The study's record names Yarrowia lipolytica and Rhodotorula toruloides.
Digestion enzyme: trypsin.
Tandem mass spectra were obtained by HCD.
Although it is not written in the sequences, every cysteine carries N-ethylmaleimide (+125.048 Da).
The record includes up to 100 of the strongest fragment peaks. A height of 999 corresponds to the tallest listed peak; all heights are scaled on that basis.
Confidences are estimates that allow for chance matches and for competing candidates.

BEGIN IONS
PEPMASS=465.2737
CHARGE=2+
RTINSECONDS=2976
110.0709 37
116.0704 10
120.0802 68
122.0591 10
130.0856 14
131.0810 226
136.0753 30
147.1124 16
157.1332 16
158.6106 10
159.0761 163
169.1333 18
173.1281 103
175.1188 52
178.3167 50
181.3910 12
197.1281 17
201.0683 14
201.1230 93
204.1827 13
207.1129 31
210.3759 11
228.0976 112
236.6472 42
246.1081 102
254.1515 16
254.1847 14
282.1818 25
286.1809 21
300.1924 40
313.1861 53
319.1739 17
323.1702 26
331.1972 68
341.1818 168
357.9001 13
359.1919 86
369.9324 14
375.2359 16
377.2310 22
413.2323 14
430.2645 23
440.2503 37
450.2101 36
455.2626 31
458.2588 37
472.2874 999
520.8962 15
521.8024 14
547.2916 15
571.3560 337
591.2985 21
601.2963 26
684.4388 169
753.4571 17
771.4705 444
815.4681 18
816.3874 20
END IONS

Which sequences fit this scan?
SASLVPSIR (0.99)

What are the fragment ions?
y4 = 472.29 | y7 = 771.47 | y5 = 571.36 | a2 = 131.08 | y6 = 684.44 | b4-H2O = 341.18 | b2 = 159.08 | b3-H2O = 228.10 | int SL-CO = 173.13 | b3 = 246.11 | int SL = 201.12 | b4 = 359.19 | a4 = 331.20 | y1 = 175.12 | y4^2 = 236.65 | int SLV = 300.19 | b5-H2O = 440.25 | b5 = 458.26 | y4-NH3 = 455.26 | int SLV-H2O = 282.18 | a5 = 430.26 | y7-H2O^2 = 377.23 | y5^2 = 286.18 | int VP-CO = 169.13 | y7-H2O = 753.46 | int VP = 197.13 | y3 = 375.24

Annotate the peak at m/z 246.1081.
Identity of m/z 246.1081: b3 - the first 3 residues (SAS), charge 1+.

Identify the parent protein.
DUF221-domain-containing protein (FGENESH: predicted gene_7.377, A0A0K3CLP7, Rhodotorula toruloides), residues 2434 to 2442; it is shared, with other genes numbering 1.